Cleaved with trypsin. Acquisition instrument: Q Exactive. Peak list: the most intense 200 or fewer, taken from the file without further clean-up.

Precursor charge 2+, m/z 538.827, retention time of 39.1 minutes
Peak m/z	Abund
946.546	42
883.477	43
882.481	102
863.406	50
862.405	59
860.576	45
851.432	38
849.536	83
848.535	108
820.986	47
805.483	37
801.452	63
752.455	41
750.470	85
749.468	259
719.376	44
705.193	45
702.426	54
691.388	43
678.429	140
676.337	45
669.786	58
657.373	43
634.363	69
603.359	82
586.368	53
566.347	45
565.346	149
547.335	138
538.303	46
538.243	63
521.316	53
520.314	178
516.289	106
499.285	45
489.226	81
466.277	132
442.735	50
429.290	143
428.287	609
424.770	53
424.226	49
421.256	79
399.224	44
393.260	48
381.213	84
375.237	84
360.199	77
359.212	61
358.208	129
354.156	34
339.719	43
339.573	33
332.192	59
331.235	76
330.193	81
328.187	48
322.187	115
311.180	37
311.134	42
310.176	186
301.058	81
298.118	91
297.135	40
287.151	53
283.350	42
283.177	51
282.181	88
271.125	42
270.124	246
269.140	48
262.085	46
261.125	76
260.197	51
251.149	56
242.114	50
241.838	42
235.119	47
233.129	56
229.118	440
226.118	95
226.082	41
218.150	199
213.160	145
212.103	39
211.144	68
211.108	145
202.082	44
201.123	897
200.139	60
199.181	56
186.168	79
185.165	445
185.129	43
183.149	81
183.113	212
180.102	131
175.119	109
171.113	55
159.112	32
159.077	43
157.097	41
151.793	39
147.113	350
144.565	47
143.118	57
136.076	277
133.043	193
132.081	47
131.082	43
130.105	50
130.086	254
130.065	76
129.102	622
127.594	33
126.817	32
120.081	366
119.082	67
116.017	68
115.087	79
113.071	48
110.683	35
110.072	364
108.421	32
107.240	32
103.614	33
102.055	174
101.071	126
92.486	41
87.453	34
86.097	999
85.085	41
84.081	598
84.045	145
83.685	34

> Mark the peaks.
84.045 [E-H2O immonium] | 84.081 [K-NH3 immonium] | 85.085 [K-NH3 immonium isotope] | 86.097 [L/I immonium] | 102.055 [a1] | 110.072 [H immonium] | 129.102 [y1-H2O] | 130.086 [y1-NH3] | 130.105 [y1-H2O isotope] | 143.118 [VA-CO internal] | 147.113 [y1] | 171.113 [VA internal] | 183.149 [PL-CO internal] | 185.129 [AL internal] | 200.139 [y2-H2O] | 201.123 [a2] | 211.108 [b2-H2O] | 211.144 [PL internal] | 218.150 [y2] | 229.118 [b2] | 235.119 [HP internal] | 251.149 [LH internal] | 282.181 [PLA internal] | 283.177 [y5++] | 310.176 [b3-H2O] | 311.180 [b3-H2O isotope] | 322.187 [ALH internal] | 328.187 [b3] | 331.235 [y3] | 339.719 [y6++] | 375.237 [y7++] | 381.213 [b4-H2O] | 399.224 [b4] | 421.256 [VALH internal] | 424.770 [y8++] | 428.287 [y4] | 429.290 [y4 isotope] | 565.346 [y5] | 566.347 [y5 isotope] | 678.429 [y6] | 749.468 [y7] | 750.470 [y7 isotope] | 848.535 [y8] | 849.536 [y8 isotope]

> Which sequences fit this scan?
EVVALHPLAK
Chance of being right: 0.99
Alternative assignments: none close